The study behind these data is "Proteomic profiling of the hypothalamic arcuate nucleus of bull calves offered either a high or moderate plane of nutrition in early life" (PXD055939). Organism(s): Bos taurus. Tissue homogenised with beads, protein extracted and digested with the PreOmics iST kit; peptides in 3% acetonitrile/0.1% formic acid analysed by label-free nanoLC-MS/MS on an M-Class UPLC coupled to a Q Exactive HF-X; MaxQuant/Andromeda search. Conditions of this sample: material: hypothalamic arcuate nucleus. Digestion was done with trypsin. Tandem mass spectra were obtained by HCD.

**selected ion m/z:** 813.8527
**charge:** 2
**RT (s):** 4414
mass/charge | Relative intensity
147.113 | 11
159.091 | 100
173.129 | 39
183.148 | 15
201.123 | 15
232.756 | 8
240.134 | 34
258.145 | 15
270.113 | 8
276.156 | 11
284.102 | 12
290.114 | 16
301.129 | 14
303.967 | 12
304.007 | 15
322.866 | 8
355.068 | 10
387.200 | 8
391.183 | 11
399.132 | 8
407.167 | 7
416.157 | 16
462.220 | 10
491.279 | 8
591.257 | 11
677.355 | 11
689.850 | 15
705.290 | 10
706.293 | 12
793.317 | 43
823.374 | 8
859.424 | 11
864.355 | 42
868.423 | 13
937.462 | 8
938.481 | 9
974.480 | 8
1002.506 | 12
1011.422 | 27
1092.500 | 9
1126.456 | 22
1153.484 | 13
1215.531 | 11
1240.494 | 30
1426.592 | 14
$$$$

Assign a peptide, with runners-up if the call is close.
SIWNDFASDEADEK (99%)

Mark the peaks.
| m/z | ion |
|---|---|
| 147.113 | y(1) |
| 159.091 | W immonium |
| 173.129 | a(2) |
| 201.123 | b(2) |
| 258.145 | y(2)-H2O |
| 276.156 | y(2) |
| 301.129 | int. WN |
| 387.200 | b(3) |
| 391.183 | y(3) |
| 416.157 | int. WND |
| 462.220 | y(4) |
| 591.257 | y(5) |
| 705.290 | y(12)-NH3^2 |
| 706.293 | y(6) |
| 793.317 | y(7) |
| 864.355 | y(8) |
| 1011.422 | y(9) |
| 1126.456 | y(10) |
| 1240.494 | y(11) |
| 1426.592 | y(12) |